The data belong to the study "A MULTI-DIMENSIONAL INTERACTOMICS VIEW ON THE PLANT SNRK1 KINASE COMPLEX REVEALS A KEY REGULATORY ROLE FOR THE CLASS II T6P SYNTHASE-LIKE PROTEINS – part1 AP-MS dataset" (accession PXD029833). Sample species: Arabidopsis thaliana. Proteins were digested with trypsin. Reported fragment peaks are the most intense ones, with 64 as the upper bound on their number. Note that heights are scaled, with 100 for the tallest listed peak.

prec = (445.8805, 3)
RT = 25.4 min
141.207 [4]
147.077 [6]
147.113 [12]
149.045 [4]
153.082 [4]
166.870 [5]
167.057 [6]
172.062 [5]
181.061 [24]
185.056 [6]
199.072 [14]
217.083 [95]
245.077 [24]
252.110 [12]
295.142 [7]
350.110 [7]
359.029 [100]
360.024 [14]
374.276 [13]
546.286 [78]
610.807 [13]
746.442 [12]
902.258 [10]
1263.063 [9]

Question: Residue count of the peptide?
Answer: Residue count: 11.

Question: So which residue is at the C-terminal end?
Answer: K, lysine.

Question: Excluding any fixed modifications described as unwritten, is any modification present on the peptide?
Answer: No reportable modification.

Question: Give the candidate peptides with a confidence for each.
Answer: DESEEKEDVKK
ID confidence: 0.99

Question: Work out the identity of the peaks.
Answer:
- 217.083: a2
- 546.286: y9(2+)
- 245.077: b2
- 610.807: y10(2+)
- 374.276: y3
- 746.442: y6
- 147.113: y1

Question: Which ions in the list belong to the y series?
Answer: y1, y3, y6, y9 and y10.

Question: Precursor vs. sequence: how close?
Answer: The computed m/z is 445.8807; the error is therefore -0.4 ppm.

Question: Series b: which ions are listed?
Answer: b2.